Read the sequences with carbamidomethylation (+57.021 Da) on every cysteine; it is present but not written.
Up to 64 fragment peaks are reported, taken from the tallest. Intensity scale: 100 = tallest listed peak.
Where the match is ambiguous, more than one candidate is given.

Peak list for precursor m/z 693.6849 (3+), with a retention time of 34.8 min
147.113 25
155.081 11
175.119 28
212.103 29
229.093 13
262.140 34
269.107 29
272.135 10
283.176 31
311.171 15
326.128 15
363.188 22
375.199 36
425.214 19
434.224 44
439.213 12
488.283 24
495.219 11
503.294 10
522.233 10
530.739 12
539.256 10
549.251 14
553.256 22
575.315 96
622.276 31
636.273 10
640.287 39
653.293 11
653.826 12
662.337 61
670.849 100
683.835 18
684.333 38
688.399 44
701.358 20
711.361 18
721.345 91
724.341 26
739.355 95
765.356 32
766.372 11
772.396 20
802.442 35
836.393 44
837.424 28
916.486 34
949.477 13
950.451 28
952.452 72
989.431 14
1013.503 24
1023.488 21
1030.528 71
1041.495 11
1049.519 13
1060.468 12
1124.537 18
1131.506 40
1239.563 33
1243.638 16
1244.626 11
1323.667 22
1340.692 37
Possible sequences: {"MHGINSVPGGVNNNLSIAER": 0.99}
PTMs: none | Elemental formula: C86H143N29O29S | Matched intensity: 60% | Backbone bonds with an ion: 16 of 19 | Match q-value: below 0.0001 | Taxon: Cupriavidus necator | Measured neutral mass: 2078.033 Da | Order taken from the database: M1-H2, A18-E19
Explained peaks:
155.081,PG internal
175.119,y1
212.103,PGG internal
229.093,NN internal
269.107,b2
311.171,VPGG internal
326.128,b3
375.199,y3
425.214,PGGVN internal
439.213,b4
488.283,y4
539.256,PGGVNN internal
553.256,b5
575.315,y5
622.276,b6-H2O
640.287,b6
662.337,y13-NH3 2+
670.849,y13 2+
688.399,y6
711.361,a7
721.345,b7-H2O
739.355,b7
802.442,y7
916.486,y8
950.451,b10
1013.503,y9-NH3
1030.528,y9
1049.519,b11
1243.638,y12
1323.667,y13-NH3
1340.692,y13

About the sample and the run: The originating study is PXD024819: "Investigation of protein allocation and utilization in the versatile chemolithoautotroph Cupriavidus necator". The sample is from Cupriavidus necator H16. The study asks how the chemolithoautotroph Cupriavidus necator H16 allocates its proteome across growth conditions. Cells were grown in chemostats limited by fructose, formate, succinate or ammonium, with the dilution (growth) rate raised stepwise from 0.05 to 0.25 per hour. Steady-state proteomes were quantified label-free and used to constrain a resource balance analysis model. The sample: strain: H16 (DSM 428); genome: GCA_000009285.2; material: whole cells; setting: chemostat steady state; medium: minimal medium, ammonium limitation (fructose carbon source); dilution rate: 0.25 per hour. The sample was digested using trypsin. Which instrument and fragmentation? Q Exactive HF and HCD.